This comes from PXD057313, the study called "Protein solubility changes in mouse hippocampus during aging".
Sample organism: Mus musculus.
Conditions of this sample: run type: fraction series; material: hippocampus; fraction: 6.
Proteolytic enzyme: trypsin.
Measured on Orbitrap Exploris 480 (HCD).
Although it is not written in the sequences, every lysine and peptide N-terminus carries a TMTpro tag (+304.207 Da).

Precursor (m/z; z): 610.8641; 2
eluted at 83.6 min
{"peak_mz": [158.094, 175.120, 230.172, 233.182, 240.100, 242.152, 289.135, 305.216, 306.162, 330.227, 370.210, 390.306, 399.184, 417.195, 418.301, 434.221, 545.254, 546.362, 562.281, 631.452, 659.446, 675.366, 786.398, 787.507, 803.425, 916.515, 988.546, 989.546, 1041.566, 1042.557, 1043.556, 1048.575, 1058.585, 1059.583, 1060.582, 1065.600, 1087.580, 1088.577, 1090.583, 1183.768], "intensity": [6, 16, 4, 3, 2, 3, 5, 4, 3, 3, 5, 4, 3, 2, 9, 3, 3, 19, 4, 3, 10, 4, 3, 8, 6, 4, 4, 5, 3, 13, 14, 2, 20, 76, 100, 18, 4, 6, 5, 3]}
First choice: LQLQQMR
Est. probability: 99%
PTMs: only the fixed ones
Precursor error: +8.6 ppm
Share of listed intensity explained: 28%
Cleavages seen: 6 of 6
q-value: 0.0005
Measured neutral mass: 1219.714 Da
Stretches of unproven order: none
Peak identities: 158.094 -> y1-17; 175.120 -> y1; 289.135 -> y2-17; 305.216 -> tag ion; 306.162 -> y2; 370.210 -> QLQ internal; 390.306 -> a1; 417.195 -> y3-17; 418.301 -> b1; 434.221 -> y3; 545.254 -> y4-17; 546.362 -> b2; 562.281 -> y4; 631.452 -> a3; 659.446 -> b3; 675.366 -> y5; 786.398 -> y6-17; 787.507 -> b4; 803.425 -> y6